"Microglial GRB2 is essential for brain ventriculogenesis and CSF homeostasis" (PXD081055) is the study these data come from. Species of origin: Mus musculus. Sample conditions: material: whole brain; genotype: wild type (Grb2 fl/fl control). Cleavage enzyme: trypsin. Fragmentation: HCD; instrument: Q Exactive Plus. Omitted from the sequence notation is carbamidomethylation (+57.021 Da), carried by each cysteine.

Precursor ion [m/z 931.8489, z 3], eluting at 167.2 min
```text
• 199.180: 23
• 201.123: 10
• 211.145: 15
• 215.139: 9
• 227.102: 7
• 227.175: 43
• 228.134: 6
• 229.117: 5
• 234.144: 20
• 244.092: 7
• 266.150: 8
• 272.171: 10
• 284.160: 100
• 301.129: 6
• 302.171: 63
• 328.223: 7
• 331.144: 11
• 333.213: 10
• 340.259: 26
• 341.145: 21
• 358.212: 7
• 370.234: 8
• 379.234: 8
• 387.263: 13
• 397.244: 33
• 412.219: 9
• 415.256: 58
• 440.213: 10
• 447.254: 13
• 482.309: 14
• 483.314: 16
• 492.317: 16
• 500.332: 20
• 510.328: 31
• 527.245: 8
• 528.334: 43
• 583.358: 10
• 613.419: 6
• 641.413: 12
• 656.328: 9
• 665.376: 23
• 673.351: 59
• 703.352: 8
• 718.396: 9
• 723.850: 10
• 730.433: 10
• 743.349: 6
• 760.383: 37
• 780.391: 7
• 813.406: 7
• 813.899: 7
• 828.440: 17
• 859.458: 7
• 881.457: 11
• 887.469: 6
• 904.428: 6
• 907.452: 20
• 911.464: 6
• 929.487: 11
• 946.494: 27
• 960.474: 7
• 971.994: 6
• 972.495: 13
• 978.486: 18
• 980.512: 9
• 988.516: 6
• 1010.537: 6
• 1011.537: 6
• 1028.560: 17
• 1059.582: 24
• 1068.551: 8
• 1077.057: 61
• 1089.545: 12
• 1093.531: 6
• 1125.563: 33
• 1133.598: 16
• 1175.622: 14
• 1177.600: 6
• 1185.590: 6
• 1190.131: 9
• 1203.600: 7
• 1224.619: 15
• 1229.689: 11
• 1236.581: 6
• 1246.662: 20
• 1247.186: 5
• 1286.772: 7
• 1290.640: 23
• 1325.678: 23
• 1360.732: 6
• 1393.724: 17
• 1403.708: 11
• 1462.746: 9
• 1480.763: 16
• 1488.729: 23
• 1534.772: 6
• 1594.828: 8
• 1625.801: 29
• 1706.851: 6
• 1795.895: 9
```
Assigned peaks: y2 +SK = 234.144, y3 +V = 333.213, y4 +N = 447.254, y6 +PE = 673.351, y7 +S = 760.383, y8 +F = 907.452, y9 +A = 978.486, y10 +F = 1125.563, y11 +V = 1224.619, y12 +T = 1325.678, y13 +Y = 1488.729, y14 +H = 1625.801, y14(2+) = 813.406, y16 +GI = 1795.895, y17(2+) +F = 971.994, y19(2+) +PL = 1077.057, y20(2+) +I = 1133.598, y21(2+) +L = 1190.131, y22(2+) +L = 1246.662, b3 +STL = 302.171, b4 +L = 415.256, b5 +L = 528.334, b6 +I = 641.413, y6-NH3 = 656.328, y7-NH3 = 743.349, y9-H2O = 960.474, y19-NH3(2+) = 1068.551, b3-H2O = 284.160, b4-H2O = 397.244, b5-H2O = 510.328, a4 = 387.263, int LL-CO = 199.180, int TV = 201.123, int IP = 211.145, int TL = 215.139, int PE = 227.102, int LL = 227.175, int EN = 244.092, int HY = 301.129, int TLL = 328.223, int LLL = 340.259, int PEN = 341.145, int PLF = 358.212, int PENV = 440.213, int PENVS = 527.245, int PLFGIH = 665.376, y17(2+) isotope = 972.495
Best hit: STLLLIPLFGIHYTVFAFSPENVSK 0.99
Modified residues: none; Cleavages seen: 18 of 24; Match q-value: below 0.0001; Precursor neutral mass: 2792.525 Da